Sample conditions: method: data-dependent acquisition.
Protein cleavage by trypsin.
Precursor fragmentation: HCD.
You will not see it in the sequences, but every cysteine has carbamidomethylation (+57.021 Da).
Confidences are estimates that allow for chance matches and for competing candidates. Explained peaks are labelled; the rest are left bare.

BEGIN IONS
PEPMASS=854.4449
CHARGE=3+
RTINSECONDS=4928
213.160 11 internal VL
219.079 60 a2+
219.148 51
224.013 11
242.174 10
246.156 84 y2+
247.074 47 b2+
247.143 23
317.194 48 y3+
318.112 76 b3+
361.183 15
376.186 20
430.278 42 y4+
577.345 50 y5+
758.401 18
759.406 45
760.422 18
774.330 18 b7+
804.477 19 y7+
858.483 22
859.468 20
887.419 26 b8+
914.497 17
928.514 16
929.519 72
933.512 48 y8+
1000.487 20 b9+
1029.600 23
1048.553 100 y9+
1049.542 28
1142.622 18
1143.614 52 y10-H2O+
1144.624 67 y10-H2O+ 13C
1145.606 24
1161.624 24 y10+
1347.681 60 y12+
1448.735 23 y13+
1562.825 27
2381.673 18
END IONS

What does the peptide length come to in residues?
A total of 23 residues.

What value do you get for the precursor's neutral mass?
Applying (m/z − 1.00728) × 3 yields 2560.313 Da.

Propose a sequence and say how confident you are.
1. DMALEDVLIITGELDENLFLAAR (0.99)

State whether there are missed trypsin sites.
None.